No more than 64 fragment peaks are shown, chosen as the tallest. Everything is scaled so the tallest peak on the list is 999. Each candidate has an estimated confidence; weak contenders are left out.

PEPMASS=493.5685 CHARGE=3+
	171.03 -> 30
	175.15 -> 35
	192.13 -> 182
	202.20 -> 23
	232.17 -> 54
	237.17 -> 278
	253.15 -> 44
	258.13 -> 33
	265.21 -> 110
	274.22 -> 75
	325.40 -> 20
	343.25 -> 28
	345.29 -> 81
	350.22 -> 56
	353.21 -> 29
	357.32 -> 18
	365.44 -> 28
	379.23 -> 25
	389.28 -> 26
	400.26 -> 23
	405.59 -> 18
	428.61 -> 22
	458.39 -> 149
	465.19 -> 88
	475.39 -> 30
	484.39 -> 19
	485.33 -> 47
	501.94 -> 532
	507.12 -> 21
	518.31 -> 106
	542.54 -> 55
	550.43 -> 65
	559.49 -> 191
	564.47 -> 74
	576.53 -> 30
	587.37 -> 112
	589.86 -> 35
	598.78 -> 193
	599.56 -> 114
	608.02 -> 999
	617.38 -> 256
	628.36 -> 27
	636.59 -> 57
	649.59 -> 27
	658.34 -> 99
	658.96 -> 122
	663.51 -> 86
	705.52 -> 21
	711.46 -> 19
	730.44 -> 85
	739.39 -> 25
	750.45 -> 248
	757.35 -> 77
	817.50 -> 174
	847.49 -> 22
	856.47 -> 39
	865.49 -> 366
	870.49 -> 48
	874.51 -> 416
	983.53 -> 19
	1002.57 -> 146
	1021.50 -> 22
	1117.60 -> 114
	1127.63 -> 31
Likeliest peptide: YTPDHDYELLGR (99%)
Molecular formula: C66H95N17O22
Theoretical neutral mass: 1477.6838 Da
Precursor error: -0.1 ppm
Cleavages seen: 11 of 11
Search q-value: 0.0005
Precursor neutral mass: 1477.684 Da
Peak assignments:
	171.03 -> 30 "none"
	175.15 -> 35 "y1"
	192.13 -> 182 "none"
	202.20 -> 23 "none"
	232.17 -> 54 "y2"
	237.17 -> 278 "a2"
	253.15 -> 44 "none"
	258.13 -> 33 "none"
	265.21 -> 110 "b2"
	274.22 -> 75 "none"
	325.40 -> 20 "none"
	343.25 -> 28 "none"
	345.29 -> 81 "y3"
	350.22 -> 56 "none"
	353.21 -> 29 "none"
	357.32 -> 18 "none"
	365.44 -> 28 "b6++"
	379.23 -> 25 "none"
	389.28 -> 26 "none"
	400.26 -> 23 "none"
	405.59 -> 18 "none"
	428.61 -> 22 "none"
	458.39 -> 149 "y4"
	465.19 -> 88 "none"
	475.39 -> 30 "none"
	484.39 -> 19 "none"
	485.33 -> 47 "none"
	501.94 -> 532 "y8++"
	507.12 -> 21 "none"
	518.31 -> 106 "none"
	542.54 -> 55 "none"
	550.43 -> 65 "none"
	559.49 -> 191 "y9++"
	564.47 -> 74 "none"
	576.53 -> 30 "none"
	587.37 -> 112 "y5"
	589.86 -> 35 "none"
	598.78 -> 193 "y10-H2O++"
	599.56 -> 114 "none"
	608.02 -> 999 "y10++"
	617.38 -> 256 "none"
	628.36 -> 27 "none"
	636.59 -> 57 "none"
	649.59 -> 27 "none"
	658.34 -> 99 "y11++"
	658.96 -> 122 "none"
	663.51 -> 86 "none"
	705.52 -> 21 "none"
	711.46 -> 19 "none"
	730.44 -> 85 "none"
	739.39 -> 25 "none"
	750.45 -> 248 "y6"
	757.35 -> 77 "none"
	817.50 -> 174 "none"
	847.49 -> 22 "y7-H2O"
	856.47 -> 39 "none"
	865.49 -> 366 "y7"
	870.49 -> 48 "none"
	874.51 -> 416 "none"
	983.53 -> 19 "none"
	1002.57 -> 146 "y8"
	1021.50 -> 22 "b8"
	1117.60 -> 114 "y9"
	1127.63 -> 31 "none"

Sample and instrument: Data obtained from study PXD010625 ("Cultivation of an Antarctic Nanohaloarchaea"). Sample conditions: run type: fraction series; organism: Candidatus Nanohaloarchaeum antarcticus with Halorubrum lacusprofundi (enrichment co-culture); material: cells (whole cell protein extract); extract: SDS-PAGE gel slice, in-gel trypsin digest; fraction: gel slice 175-315 kDa. The digestion used trypsin. MS used: Orbitrap Fusion Lumos. Fragment masses are of low resolution, good to about 0.5 m/z.